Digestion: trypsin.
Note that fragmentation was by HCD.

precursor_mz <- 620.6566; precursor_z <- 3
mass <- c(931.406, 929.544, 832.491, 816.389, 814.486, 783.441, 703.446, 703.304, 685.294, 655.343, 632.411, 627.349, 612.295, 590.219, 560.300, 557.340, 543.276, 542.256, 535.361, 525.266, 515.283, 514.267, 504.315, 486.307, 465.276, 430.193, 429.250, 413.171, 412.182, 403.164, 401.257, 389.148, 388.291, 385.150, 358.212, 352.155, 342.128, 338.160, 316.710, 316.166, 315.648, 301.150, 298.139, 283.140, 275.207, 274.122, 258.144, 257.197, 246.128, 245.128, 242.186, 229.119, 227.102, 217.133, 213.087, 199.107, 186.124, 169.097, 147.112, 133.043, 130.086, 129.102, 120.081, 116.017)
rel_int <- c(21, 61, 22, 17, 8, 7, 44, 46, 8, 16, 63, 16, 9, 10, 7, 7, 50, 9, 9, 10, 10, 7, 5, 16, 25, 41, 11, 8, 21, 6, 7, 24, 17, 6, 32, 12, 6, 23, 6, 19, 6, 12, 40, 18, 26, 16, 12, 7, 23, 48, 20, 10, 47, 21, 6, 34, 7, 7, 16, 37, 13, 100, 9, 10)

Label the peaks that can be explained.
120.081 imm. F
129.102 y1-H2O
130.086 y1-NH3
133.043 imm. C(cam)
147.112 y1
169.097 AP internal
186.124 GK internal
199.107 PE-CO internal
213.087 DP internal
217.133 PF-CO internal
227.102 PE internal
229.119 LD internal
242.186 LK internal
245.128 PF internal
246.128 IC[+57.0215]-CO internal
257.197 y2-H2O
258.144 KE internal
274.122 IC[+57.0215] internal
275.207 y2
283.140 b3-H2O
298.139 PEA internal
301.150 b3
316.166 APF internal
316.710 y5++
342.128 DPE internal
352.155 b6++
358.212 PFL internal
388.291 y3
389.148 C[+57.0215]LD internal
403.164 EIC[+57.0215] internal
412.182 b4-H2O
413.171 b4-NH3
429.250 APFL internal
430.193 b4
465.276 y8++
486.307 PFLK internal
515.283 a5
525.266 b5-H2O
535.361 y4
542.256 PEAPF internal
543.276 b5
632.411 y5
655.343 PEAPFL internal
685.294 b6-H2O
703.304 b6
703.446 y6
814.486 y7-H2O
816.389 b7
832.491 y7
929.544 y8

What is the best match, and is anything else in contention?
  N[+0.9840]GKEIC[+57.0215]LDPEAPFLKK (confidence 99%)

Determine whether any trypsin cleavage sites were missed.
2 in total, after K3 and K15.

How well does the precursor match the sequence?
The theoretical value, m/z 620.6572, yields a relative error of -1.0 ppm.

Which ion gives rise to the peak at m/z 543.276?
m/z 543.276 is labelled b5, which refers to the first 5 residues (NGKEI), charge 1+.

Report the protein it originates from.
C-X-C motif chemokine 5 (CXCL5, P42830), residues 86 to 101.